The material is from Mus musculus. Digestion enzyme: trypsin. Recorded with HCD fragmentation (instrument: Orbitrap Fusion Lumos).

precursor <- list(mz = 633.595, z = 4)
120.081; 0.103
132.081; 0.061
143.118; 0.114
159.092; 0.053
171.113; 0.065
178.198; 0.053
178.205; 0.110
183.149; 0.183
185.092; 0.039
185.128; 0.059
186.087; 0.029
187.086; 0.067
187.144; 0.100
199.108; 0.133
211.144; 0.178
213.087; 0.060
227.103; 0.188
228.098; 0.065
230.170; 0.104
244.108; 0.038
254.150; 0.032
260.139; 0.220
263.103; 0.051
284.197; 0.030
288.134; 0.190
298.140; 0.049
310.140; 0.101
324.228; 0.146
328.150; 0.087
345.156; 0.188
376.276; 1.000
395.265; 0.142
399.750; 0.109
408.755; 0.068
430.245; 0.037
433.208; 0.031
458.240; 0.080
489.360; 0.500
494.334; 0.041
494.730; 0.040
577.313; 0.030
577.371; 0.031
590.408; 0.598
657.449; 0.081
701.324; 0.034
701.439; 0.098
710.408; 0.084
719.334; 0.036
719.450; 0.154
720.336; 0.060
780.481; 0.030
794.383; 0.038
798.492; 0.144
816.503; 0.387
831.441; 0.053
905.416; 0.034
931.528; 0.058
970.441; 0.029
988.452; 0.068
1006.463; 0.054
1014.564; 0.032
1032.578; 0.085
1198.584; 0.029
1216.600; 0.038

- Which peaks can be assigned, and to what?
  376.28 (y1 +K[TMT6plex]), 489.36 (y2 +I), 590.41 (y3 +T), 719.45 (y4 +E), 816.50 (y5 +P), 408.76 (y5++), 931.53 (y6 +D), 1032.58 (y7 +T), 288.13 (b2 +TW), 345.16 (b3 +G), 458.24 (b4 +L), 720.34 (b6 +FD), 905.42 (b8 +GQ), 1006.46 (b9 +T), 1216.60 (b11 +PL), 701.44 (y4-H2O), 798.49 (y5-H2O), 399.75 (y5-H2O++), 1014.56 (y7-H2O), 988.45 (b9-H2O), 1198.58 (b11-H2O), 260.14 (a2), 430.25 (a4), 143.12 (internal-GL-CO), 171.11 (internal-GL), 183.15 (internal-PL-CO), 185.09 (internal-DP-CO), 185.13 (internal-LA), 186.09 (internal-GQ), 199.11 (internal-TP), 211.14 (internal-PL), 213.09 (internal-DP), 227.10 (internal-PE), 244.11 (internal-WG), 263.10 (internal-FD), 284.20 (internal-LAV), 310.14 (internal-PET-H2O), 324.23 (internal-PLL), 328.15 (internal-PET), 395.27 (internal-PLLA), 433.21 (internal-GLFD), 494.33 (internal-PLLAV), 120.08 (Imm-F), 159.09 (Imm-W), 230.17 (cleaved tag)

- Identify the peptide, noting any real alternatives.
  TWGLFDGQTPLLAVTDPETIK[TMT6plex]
Assignment confidence: 99%
Could also be: none

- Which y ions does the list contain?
  y1, y2, y3, y4, y5, y6 and y7.

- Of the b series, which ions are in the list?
  b2, b3, b4, b6, b8, b9 and b11.